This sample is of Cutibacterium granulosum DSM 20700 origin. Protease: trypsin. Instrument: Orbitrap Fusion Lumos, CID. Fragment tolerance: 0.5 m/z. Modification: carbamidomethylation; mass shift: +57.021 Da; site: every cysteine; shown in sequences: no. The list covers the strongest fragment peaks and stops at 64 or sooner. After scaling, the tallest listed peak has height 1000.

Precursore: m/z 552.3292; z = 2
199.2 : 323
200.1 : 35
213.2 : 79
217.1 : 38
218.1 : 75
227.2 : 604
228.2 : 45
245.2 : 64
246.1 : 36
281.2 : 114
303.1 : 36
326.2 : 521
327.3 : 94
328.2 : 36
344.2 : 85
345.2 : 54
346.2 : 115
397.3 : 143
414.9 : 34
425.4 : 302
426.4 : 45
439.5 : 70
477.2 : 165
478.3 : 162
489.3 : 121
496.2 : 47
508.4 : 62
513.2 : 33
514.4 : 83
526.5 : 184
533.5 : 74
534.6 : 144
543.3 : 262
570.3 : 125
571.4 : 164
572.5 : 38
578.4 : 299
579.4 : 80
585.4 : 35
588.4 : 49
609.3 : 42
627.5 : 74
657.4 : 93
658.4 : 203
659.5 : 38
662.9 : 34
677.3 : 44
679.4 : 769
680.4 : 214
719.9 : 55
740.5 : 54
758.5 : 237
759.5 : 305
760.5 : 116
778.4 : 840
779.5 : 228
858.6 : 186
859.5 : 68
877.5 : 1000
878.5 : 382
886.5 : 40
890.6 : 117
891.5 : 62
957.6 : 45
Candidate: LLVVTTMQAK, high, 99%
PTMs: none; Chemical formula: C49H90N12O14S; Theoretical neutral mass: 1102.6420 Da; Explained intensity: 71%; Bonds covered: 8 of 9; Precursor neutral mass: 1102.644 Da
Fragment assignments: {"199.2": "a2", "218.1": "y2", "227.2": "b2", "326.2": "b3", "346.2": "y3", "397.3": "a4", "425.4": "b4", "426.4": "b4+i", "439.5": "y8(2+)", "477.2": "y4", "508.4": "b5-H2O", "526.5": "b5", "543.3": "p-H2O(2+)", "578.4": "y5", "579.4": "y5+i", "627.5": "b6", "679.4": "y6", "680.4": "y6+i", "740.5": "b7-H2O", "758.5": "b7", "778.4": "y7", "779.5": "y7+i", "858.6": "a8", "877.5": "y8", "878.5": "y8+i", "886.5": "b8", "957.6": "b9"}